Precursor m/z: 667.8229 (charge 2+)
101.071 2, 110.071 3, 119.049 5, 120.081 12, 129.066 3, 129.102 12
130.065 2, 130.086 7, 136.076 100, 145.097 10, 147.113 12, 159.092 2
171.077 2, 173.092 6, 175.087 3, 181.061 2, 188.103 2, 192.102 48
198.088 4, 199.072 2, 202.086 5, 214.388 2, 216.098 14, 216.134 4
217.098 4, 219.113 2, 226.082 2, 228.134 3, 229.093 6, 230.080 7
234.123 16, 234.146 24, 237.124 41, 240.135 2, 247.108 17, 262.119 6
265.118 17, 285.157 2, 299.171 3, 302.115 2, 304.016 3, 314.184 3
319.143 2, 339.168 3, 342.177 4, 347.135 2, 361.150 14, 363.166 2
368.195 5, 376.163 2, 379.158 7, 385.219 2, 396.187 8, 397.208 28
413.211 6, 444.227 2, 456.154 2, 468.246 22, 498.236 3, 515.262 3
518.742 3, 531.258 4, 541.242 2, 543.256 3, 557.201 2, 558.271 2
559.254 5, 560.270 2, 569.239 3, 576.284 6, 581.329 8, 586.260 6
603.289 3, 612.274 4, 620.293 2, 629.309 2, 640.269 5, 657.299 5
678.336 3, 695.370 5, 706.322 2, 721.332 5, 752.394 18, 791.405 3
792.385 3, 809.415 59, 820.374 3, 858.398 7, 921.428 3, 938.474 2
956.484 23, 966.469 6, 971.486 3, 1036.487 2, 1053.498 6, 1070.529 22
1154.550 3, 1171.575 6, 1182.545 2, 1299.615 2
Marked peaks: F immonium = 120.08; y1-H2O = 129.10; y1-NH3 = 130.09; Y immonium = 136.08; y1 = 147.11; int TN-CO = 188.10; int TN-H2O = 198.09; int TN = 216.10; y2-H2O = 216.13; int NL = 228.13; int GGN = 229.09; int NF-CO = 234.12; y2 = 234.15; a2 = 237.12; b2-H2O = 247.11; int NF = 262.12; b2 = 265.12; int GNL = 285.16; int NLA = 299.17; int NFG = 319.14; int GGNL = 342.18; b3-H2O = 361.15; int TNF = 363.17; int NFGG = 376.16; b3 = 379.16; y3 = 397.21; y4 = 468.25; y5 = 581.33; a6 = 612.27; b6 = 640.27; y6 = 695.37; y7 = 752.39; y8-H2O = 791.41; y8-NH3 = 792.39; y8 = 809.42; y9-H2O = 938.47; y9 = 956.48; y10-NH3 = 1053.50; y10 = 1070.53; y11-NH3 = 1154.55; y11 = 1171.58
Call: YTNFGGNLAYSK, probability 0.99
Modifications: none | Molecular formula: C61H87N15O19 | Calculated monoisotopic mass: 1333.6303 Da | Precursor mass error: +0.7 ppm | Share of listed intensity explained: 69% | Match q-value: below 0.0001 | Measured neutral mass: 1333.631 Da | Order not shown by the fragments: none
Likely interfering peptide: TATNEWNDVIHTNETEK/3 at m/z 667.98, with b2 = 173.09; y5 = 620.29; y6 = 721.33; y7 = 858.40; y8 = 971.49; y11 = 1299.62

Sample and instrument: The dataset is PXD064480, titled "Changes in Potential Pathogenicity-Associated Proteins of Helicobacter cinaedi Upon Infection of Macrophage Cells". Biological source: Helicobacter cinaedi CCUG 18818 = ATCC BAA-847. Bacterial cells lysed in SDS/urea, reduced with DTT, alkylated with iodoacetamide, trypsin digested, StageTip desalted; nanoLC on 50 cm C18 column, Q Exactive HF-X DDA top-15 HCD; Mascot and X! Tandem search. Sample details: strain: ATCC BAA-847. Proteins were proteolysed with trypsin.